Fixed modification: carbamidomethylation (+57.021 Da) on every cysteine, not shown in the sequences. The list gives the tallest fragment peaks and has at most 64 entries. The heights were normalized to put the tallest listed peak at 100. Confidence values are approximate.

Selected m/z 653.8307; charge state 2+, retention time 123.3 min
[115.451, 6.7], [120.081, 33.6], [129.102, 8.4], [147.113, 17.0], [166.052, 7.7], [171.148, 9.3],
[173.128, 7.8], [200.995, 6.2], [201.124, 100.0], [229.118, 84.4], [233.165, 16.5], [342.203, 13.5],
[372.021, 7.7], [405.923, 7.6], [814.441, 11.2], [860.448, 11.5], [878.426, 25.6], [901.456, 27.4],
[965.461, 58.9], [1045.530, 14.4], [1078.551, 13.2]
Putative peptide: DLLSGEM[+15.9949]VEAVK (good)
Modified residues: oxidation on M7
Elemental formula: C55H95N13O21S
Calculated mass: 1305.6486 Da
Mass error: -1.4 ppm
Backbone bonds with an ion: 4 of 11
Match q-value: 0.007
From protein: Endoplasmin homolog (LOC112291538, A9SVT7)
Taxon: Physcomitrium patens
What each peak is:
y(1)-H2O: 129.102
y(1): 147.113
a(2): 201.124
b(2): 229.118
b(3): 342.203
y(8): 878.426
y(9): 965.461
y(10): 1078.551

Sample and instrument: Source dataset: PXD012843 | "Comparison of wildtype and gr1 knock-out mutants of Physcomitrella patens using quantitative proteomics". Species: Physcomitrium patens. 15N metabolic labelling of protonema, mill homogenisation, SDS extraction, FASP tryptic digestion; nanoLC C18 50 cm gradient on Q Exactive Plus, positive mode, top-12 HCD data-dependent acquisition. Recorded for this sample: material: protonema; treatment: high light; time: 1 h; mixed genotypes: wild type background (plastid roGFP2 sensor line) and gr1 knockout. Proteins were digested with trypsin. The peptide ions were fragmented by HCD.